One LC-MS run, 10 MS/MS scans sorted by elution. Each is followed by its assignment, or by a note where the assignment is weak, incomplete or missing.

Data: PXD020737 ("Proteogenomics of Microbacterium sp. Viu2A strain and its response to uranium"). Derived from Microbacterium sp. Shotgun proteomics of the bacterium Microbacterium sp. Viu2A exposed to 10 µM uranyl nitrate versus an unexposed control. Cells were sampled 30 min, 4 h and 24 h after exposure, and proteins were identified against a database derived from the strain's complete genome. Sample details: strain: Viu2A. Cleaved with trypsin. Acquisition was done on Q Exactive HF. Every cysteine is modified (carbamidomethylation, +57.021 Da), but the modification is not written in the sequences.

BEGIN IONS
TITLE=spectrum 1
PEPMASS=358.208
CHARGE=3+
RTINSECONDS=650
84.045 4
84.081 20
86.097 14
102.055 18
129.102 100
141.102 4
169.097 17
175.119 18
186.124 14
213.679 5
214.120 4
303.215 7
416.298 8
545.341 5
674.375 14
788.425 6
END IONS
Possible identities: {"GKVNEELKR": "firm"}
Molecular formula: C45H81N15O15; Theoretical neutral mass: 1071.6037 Da; Backbone bonds with an ion: 6 of 8; Order not fixed by the main ion series: G1-K2, N4-E5
Peak assignments: 84.081 is K-17 immonium | 102.055 is E immonium | 175.119 is y1 | 169.097 is b2-17 | 186.124 is b2 | 86.097 is L/I immonium | 416.298 is y3 | 303.215 is y2 | 788.425 is y6 | 545.341 is y4 | 84.045 is E-18 immonium

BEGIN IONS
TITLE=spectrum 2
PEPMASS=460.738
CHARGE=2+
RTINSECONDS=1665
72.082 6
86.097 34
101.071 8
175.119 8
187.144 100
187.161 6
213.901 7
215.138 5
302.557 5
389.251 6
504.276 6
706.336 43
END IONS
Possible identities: {"TISDDTIR": "good"}
Molecular formula: C37H65N11O16; Theoretical neutral mass: 919.4611 Da; Backbone bonds with an ion: 4 of 7; Protein match: Valine--tRNA ligase (valS, A0AAD3X5E4); Residues: 182-189; Order not fixed by the main ion series: T1-I2, S3-D4, T6-I7
Peak assignments: 187.144 is a2 | 706.336 is y6 | 86.097 is L/I immonium | 175.119 is y1 | 504.276 is y4 | 389.251 is y3 | 215.138 is b2

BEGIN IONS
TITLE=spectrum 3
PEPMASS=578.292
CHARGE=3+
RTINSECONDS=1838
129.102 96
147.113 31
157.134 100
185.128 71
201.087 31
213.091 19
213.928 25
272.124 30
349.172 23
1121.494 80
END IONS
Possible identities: {"IAEAVKSEQAEDISDK": "good"}
Molecular formula: C72H121N19O30; Theoretical neutral mass: 1731.8527 Da; Backbone bonds with an ion: 4 of 15; Order not fixed by the main ion series: I1-A2, E3-K6, S7-I13, S14-D15
Peak assignments: 157.134 is a2 | 129.102 is y1-18 | 1121.494 is y10 | 185.128 is b2 | 201.087 is int(AE) | 147.113 is y1 | 272.124 is int(AEA) | 349.172 is y3

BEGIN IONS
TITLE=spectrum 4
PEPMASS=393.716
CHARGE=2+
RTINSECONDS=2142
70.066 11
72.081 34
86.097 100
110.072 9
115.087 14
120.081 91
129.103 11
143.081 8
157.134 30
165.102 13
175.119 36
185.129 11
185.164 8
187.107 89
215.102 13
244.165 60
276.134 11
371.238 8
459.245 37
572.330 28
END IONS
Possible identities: unidentified

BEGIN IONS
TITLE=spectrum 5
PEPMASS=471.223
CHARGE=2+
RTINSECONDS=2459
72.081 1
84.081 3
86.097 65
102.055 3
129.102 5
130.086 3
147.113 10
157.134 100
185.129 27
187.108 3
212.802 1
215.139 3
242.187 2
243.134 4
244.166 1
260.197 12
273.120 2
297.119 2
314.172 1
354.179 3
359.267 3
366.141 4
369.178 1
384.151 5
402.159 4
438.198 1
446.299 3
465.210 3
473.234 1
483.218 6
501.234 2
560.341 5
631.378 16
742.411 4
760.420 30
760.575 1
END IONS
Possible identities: unassigned

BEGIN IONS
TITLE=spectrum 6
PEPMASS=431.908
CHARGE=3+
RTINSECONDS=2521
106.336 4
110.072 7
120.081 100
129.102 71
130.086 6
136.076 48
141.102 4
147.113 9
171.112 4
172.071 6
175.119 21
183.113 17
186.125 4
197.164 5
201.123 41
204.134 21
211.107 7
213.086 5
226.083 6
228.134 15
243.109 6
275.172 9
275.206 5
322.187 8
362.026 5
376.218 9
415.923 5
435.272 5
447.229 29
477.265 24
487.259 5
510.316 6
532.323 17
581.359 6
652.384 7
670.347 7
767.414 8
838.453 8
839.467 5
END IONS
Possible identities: unknown

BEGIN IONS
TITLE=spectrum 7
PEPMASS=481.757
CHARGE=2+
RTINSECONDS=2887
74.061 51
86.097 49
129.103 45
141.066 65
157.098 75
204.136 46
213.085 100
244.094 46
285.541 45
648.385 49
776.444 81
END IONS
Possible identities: {"GEGANFVIR": "good"}
Molecular formula: C42H67N13O13; Theoretical neutral mass: 961.4981 Da; Backbone bonds with an ion: 3 of 8; Order not fixed by the main ion series: G1-E2, N5-R9
Peak assignments: 776.444 is y7 | 648.385 is y5 | 86.097 is L/I immonium | 244.094 is b3

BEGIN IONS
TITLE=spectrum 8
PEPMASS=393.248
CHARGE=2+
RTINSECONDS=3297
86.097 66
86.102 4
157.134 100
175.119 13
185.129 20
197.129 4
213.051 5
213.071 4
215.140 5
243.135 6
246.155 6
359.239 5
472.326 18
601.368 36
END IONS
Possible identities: {"AIELLAR": "fair", "AIEILAR": "speculative"}
The I/L forms fit the peaks equally well.
Peak assignments (best match): 157.134 is a2 | 86.097 is L/I immonium | 601.368 is y5 | 185.129 is b2 | 472.326 is y4 | 175.119 is y1 | 243.135 is int(IE) | 246.155 is y2 | 359.239 is y3 | 215.140 is int(IE-28)

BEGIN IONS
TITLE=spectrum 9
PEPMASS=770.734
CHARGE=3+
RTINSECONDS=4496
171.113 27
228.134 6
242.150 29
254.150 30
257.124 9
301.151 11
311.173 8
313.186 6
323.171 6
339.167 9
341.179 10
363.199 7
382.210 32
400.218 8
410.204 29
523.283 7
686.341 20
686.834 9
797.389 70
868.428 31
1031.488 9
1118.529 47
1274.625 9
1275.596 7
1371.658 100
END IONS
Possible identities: no reliable match

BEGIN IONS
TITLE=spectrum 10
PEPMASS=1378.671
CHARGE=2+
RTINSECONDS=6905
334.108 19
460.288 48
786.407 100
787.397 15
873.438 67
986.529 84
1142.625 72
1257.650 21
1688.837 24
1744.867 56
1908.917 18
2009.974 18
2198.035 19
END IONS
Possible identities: {"MDSILTSTYGSETLDGVLSPNDTLAR": "good"}
Molecular formula: C116H190N30O45S; Theoretical neutral mass: 2755.3222 Da; Backbone bonds with an ion: 8 of 25; Protein match: Sugar ABC transporter substrate-binding protein (xylF, A0A4Y4BA09); Residues: 236-261; Order not fixed by the main ion series: M1-S3, I4-Y9, G10-L14, G16-V17, P20-D22, T23-R26
Peak assignments: 786.407 is y7 | 986.529 is y9 | 1142.625 is y11 | 873.438 is y8 | 1744.867 is y17 | 460.288 is y4 | 1257.650 is y12 | 334.108 is b3